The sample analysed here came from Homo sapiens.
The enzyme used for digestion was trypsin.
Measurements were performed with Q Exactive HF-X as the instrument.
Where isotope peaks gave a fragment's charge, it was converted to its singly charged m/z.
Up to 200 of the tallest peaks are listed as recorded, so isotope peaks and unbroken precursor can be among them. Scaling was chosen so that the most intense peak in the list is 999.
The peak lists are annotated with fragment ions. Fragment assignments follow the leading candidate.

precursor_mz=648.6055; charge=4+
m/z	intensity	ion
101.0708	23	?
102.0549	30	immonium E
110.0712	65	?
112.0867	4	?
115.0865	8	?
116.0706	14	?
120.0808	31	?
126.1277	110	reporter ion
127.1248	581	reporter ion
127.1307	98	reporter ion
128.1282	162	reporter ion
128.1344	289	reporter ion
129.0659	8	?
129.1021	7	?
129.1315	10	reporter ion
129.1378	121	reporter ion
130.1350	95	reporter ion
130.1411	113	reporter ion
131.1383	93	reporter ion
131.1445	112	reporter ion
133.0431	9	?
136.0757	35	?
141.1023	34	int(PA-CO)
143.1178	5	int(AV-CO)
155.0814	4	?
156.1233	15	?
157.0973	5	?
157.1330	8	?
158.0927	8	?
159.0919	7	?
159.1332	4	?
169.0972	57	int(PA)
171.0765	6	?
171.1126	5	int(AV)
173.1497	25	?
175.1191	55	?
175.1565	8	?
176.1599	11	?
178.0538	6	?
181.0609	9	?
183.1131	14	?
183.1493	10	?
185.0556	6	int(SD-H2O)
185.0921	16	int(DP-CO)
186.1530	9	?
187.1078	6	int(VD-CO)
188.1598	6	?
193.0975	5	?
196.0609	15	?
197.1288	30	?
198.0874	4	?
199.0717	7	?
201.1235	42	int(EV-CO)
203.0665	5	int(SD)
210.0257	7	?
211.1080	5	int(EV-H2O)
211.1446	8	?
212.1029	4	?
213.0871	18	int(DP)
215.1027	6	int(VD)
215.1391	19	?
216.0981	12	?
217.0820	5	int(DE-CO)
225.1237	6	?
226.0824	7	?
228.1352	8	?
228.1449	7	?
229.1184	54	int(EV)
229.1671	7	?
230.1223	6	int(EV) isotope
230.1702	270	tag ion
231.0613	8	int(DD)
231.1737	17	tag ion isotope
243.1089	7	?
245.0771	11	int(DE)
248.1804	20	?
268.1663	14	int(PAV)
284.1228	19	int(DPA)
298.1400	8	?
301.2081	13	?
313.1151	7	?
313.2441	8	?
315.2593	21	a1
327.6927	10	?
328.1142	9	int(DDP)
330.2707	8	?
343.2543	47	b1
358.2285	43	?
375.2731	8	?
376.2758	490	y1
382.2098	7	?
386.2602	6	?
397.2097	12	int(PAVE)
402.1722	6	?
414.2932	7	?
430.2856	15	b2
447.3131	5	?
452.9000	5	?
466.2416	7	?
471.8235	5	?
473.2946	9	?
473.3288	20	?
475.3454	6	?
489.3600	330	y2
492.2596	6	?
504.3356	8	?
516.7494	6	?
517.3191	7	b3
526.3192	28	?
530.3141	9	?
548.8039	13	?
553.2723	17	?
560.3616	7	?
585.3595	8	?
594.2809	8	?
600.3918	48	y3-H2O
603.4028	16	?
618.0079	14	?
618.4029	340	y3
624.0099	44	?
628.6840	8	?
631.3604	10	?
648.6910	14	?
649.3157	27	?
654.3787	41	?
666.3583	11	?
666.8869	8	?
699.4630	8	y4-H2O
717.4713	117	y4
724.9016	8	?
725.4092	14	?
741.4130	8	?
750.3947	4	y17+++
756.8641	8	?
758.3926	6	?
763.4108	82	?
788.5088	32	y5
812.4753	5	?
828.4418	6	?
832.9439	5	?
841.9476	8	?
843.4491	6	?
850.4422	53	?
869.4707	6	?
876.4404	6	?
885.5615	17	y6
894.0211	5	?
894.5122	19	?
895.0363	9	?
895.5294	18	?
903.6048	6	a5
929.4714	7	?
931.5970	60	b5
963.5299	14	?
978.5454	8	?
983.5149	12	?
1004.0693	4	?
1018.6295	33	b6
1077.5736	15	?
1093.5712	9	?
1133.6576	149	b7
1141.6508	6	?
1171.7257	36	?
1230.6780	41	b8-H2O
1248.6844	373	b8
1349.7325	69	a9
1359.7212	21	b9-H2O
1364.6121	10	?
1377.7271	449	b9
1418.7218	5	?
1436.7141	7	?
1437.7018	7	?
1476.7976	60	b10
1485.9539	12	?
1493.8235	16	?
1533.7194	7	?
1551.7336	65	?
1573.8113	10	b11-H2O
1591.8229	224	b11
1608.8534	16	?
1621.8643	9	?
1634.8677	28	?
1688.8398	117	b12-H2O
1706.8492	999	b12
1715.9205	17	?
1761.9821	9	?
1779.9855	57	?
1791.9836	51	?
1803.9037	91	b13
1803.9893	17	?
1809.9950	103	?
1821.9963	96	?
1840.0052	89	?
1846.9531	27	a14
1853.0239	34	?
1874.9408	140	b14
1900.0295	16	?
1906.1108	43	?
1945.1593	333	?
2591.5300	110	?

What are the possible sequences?
[+229.1629]-ISSGK[+229.1629]SDDEVDDPAVELK[+229.1629]
Reliability: confident

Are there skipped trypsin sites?
It contains 1, located after K5.

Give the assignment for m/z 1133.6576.
That peak, m/z 1133.6576, is b7: the first 7 residues (ISSGKSD), charge 1+.

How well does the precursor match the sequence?
The calculated m/z is 648.6059, so the error is -0.7 ppm.